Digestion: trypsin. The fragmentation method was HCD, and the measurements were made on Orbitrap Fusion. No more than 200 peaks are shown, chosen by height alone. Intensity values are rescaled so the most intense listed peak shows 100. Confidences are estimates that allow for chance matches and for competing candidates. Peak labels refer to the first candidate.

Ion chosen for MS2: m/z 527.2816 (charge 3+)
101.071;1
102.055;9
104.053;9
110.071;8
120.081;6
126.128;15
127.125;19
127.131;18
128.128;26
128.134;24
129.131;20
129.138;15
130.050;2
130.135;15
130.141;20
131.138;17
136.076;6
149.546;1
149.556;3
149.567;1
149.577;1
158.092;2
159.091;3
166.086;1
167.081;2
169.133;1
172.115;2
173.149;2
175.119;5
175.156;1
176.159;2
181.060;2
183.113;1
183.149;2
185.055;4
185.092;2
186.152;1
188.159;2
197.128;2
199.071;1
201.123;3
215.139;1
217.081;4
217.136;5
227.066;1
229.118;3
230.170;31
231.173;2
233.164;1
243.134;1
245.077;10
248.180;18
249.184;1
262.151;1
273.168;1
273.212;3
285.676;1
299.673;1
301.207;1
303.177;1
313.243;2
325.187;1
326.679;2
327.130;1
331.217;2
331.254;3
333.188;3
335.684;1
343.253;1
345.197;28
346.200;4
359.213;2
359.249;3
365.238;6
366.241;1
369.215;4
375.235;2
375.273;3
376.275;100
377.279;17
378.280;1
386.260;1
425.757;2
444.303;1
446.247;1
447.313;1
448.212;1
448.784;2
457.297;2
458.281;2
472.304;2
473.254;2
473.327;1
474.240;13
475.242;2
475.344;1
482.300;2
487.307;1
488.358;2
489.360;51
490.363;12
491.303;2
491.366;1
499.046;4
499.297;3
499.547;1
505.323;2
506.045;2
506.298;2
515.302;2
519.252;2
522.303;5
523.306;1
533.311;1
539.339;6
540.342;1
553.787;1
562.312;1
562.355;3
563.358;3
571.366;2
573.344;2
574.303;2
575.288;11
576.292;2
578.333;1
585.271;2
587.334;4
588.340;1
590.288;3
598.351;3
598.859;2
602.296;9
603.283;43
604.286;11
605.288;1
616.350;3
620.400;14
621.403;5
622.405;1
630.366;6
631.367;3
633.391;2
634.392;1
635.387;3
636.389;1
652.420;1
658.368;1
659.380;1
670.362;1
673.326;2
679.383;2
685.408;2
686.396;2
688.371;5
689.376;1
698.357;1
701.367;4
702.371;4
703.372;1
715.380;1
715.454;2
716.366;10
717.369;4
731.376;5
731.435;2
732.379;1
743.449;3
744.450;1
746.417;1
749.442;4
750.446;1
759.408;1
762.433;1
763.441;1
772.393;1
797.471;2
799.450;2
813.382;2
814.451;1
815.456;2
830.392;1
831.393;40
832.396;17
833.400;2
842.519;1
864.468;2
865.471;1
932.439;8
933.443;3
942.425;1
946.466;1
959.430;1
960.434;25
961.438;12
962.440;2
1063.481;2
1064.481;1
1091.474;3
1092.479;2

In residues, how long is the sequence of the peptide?
9 residues.

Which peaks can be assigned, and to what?
376.28: y1+, 489.36: y2+, 620.40: y3+, 749.44: y4+, 864.47: y5+, 345.20: b1+, 474.24: b2+, 603.28: b3+, 716.37: b4+, 831.39: b5+, 960.43: b6+, 1091.47: b7+, 359.25: y1-NH3+, 731.44: y4-H2O+, 585.27: b3-H2O+, 698.36: b4-H2O+, 813.38: b5-H2O+, 942.43: b6-H2O+, 446.25: a2+, 575.29: a3+, 688.37: a4+, 932.44: a6+, 1063.48: a7+, 201.12: internal-ID-CO, 215.14: internal-EI-CO, 217.08: internal-DE-CO, 227.07: internal-DE-H2O, 229.12: internal-ID, 243.13: internal-EI, 245.08: internal-DE, 102.06: immonium E, 104.05: immonium M, 230.17: intact tag, 126.13: reporter, 127.13: reporter, 127.13: reporter, 128.13: reporter, 128.13: reporter, 129.13: reporter, 129.14: reporter, 130.14: reporter, 130.14: reporter, 131.14: reporter, 231.17: intact tag M+1, 346.20: b1+ M+1, 377.28: y1+ M+1, 378.28: y1+ M+2, 475.24: b2+ M+1, 490.36: y2+ M+1, 491.37: y2+ M+2, 576.29: a3+ M+1, 604.29: b3+ M+1, 605.29: b3+ M+2, 621.40: y3+ M+1, 622.41: y3+ M+2, 689.38: a4+ M+1, 717.37: b4+ M+1, 750.45: y4+ M+1, 832.40: b5+ M+1, 833.40: b5+ M+2, 865.47: y5+ M+1, 933.44: a6+ M+1, 961.44: b6+ M+1, 962.44: b6+ M+2, 1064.48: a7+ M+1, 1092.48: b7+ M+1

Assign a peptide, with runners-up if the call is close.
[TMT6plex]-N[Deamidated]EEIDEMIK[TMT6plex]
Estimated probability: 99%

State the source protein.
MYL2 (MYL2, Q8MHY0), residues 63 to 71; number of other genes with the same peptide: 1.

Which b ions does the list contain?
b1, b2, b3, b4, b5, b6 and b7.

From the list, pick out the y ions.
y1, y2, y3, y4 and y5.